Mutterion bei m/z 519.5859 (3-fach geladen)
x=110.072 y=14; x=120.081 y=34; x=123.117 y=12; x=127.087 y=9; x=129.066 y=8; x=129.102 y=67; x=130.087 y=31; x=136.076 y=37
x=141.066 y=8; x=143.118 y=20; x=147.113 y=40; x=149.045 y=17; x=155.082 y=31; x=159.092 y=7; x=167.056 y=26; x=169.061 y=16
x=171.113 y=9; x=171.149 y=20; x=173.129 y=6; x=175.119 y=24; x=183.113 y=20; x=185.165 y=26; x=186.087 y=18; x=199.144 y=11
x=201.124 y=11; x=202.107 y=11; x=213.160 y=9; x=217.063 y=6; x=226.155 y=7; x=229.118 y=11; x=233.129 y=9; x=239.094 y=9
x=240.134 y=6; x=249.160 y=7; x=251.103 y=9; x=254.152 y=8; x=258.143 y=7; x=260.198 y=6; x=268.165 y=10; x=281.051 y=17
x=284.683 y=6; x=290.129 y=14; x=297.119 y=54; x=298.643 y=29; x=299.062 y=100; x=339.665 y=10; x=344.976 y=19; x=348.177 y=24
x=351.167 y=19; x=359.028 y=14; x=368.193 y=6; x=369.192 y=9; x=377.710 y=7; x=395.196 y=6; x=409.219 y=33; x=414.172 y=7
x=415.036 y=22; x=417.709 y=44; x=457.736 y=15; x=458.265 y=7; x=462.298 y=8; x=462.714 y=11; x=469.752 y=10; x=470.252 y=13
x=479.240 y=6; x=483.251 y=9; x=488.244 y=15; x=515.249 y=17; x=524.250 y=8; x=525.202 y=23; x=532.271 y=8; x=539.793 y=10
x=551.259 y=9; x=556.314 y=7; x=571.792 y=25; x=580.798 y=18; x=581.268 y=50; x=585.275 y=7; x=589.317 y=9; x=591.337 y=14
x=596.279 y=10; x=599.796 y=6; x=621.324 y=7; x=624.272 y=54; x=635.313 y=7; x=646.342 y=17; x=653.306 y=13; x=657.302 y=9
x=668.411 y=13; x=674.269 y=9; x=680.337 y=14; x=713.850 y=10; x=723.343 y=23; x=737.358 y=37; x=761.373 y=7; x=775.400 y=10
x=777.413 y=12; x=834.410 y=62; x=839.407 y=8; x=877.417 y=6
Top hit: GSDHQVVPGVGDFSR, probability 99%
Theoretical neutral mass: 1555.7379 Da | Intensity explained: 26% | Cleavages seen: 9 of 14 | Protein match: Phosphoribosyltransferase domain-containing protein (Esi_0051_0117, D7G3K6) | Location: 323-337 | Neutral mass: 1555.736 Da
Peak identities: 175.119 [y1], 409.219 [y3], 524.250 [y4], 581.268 [y5], 680.337 [y6], 737.358 [y7], 834.410 [y8], 417.709 [y8^2], 525.202 [b5], 624.272 [b6], 723.343 [b7], 877.417 [b9], 596.279 [a6], 254.152 [int. VPG], 110.072 [imm H], 120.081 [imm F]

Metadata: Material from Ectocarpus siliculosus was analysed. Protease for the digest: trypsin. The peptide ions were fragmented by HCD; the mass spectrometer was Q Exactive HF-X.